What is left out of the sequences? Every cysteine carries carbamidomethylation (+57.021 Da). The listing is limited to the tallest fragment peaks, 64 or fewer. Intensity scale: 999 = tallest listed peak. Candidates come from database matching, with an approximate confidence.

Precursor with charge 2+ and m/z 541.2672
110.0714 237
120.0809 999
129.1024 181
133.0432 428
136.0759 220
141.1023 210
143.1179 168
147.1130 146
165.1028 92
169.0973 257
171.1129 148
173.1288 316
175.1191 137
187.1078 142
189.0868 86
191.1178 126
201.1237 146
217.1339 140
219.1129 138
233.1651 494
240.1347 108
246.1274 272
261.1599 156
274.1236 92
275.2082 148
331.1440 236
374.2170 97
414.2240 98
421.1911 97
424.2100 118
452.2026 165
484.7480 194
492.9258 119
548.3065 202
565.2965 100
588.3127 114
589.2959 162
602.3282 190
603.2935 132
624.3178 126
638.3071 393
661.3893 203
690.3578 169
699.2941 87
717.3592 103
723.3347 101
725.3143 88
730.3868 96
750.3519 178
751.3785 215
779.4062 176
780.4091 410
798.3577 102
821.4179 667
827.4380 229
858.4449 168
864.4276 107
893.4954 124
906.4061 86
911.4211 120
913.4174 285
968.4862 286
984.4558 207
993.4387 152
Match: VACIGAWHPA - 55%
Annotated peaks:
H immonium	110.0714
C(cam) immonium	133.0432
a2	143.1179
y2-H2O	169.0973
b2	171.1129
y2	187.1078
b3	331.1440
y6	638.3071
y8	911.4211

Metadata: Origin (species): Mus musculus. The sample: material: primary myoblasts; genotype: floxed control (Tnf flox); time: 2 days differentiation; extract: cytoplasmic protein fraction. Enzyme used for proteolysis: trypsin. Fragmentation was carried out by HCD, with Orbitrap Exploris 480 as the instrument.